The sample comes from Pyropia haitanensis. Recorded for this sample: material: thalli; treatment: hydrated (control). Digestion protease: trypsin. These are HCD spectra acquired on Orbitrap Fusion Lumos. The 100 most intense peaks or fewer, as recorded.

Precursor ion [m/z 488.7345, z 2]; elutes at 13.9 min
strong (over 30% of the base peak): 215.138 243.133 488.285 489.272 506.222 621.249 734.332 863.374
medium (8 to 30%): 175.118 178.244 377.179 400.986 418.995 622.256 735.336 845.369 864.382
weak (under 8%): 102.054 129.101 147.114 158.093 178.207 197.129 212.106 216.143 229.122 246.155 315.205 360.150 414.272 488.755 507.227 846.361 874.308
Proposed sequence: IELDESDR
Posterior probability: 99%
Other possibilities: nothing close
PTMs: none
Chemical formula: C39H65N11O18
Intensity explained: 71%
Bonds covered: 6 of 7
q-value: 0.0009
Observed mass: 975.454 Da
Order not shown by the fragments: S6-D7
Annotated peaks: y1 (175.118), y3 (377.179), y4 (506.222), y5 (621.249), y6 (734.332), y7 (863.374), b2 (243.133), y1-NH3 (158.093), y3-NH3 (360.150), y7-H2O (845.369), a2 (215.138), E immonium (102.054), a2 iso1 (216.143), y4 iso1 (507.227), y5 iso1 (622.256), y6 iso1 (735.336), y7 iso1 (864.382)